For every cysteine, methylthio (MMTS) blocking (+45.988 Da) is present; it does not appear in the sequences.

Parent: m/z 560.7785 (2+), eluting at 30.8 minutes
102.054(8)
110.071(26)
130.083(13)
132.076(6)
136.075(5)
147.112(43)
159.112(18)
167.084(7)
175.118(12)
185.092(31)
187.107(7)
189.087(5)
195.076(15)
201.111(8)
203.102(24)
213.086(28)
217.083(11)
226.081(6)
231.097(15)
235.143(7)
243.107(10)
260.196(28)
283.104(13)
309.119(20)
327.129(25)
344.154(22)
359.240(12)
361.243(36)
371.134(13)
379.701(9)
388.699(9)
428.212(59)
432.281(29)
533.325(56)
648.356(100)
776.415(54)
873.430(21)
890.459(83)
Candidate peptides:
  ETNQDTATLK [99%]
PTMs: none
Theoretical neutral mass: 1119.5408 Da
Precursor error: +1.5 ppm
Cleavages seen: 8 of 9
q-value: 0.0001
Specificity: one end was not made by the enzyme
Residues whose order the peaks leave open: E1-T2
Ion assignments: y6 = 648.356 | y8 = 890.459 | y5 = 533.325 | y7 = 776.415 | y1 = 147.112 | y3 = 361.243 | y4 = 432.281 | y2 = 260.196 | b2-H2O = 213.086 | b3-H2O = 327.129 | a2 = 203.102 | int. TNQ = 344.154 | y8-NH3 = 873.430 | b2 = 231.097 | int. DT = 217.083 | int. NQ = 243.107 | y7-H2O 2+ = 379.701 | a1 = 102.054 | int. DT-CO = 189.087

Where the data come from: The digestion used trypsin. These spectra were measured on LTQ Orbitrap Elite.